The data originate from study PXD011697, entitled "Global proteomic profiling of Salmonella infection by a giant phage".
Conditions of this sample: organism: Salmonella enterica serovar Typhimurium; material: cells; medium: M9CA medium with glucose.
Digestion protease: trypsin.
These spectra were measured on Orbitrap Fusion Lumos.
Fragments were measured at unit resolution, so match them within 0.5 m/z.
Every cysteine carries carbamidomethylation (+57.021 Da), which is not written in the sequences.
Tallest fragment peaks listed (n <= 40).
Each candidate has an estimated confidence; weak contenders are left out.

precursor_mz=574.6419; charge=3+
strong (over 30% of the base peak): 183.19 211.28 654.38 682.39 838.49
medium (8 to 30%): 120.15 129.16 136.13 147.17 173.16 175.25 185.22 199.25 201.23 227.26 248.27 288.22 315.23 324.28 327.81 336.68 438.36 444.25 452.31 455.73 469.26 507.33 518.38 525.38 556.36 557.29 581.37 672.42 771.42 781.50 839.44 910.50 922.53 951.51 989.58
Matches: {"[Delta:H(2)C(2)]-ALLNSM[Oxidation]VIGVTEGFTK": "fairly confident"}
Mods: an acetaldehyde adduct on the N-terminus and oxidation on M6 | Share of listed intensity explained: 67% | Residues whose order the peaks leave open: A1-L2, G13-F14
Identified fragments:
  120.15 imm. F
  129.16 y1-H2O
  147.17 y1
  183.19 a2
  211.28 b2
  248.27 y2
  324.28 b3
  438.36 b4
  452.31 y4
  507.33 b5-H2O
  525.38 b5
  581.37 y5
  654.38 b6-H2O
  672.42 b6
  682.39 y6
  771.42 b7
  781.50 y7
  838.49 y8
  839.44 y8 M+1
  951.51 y9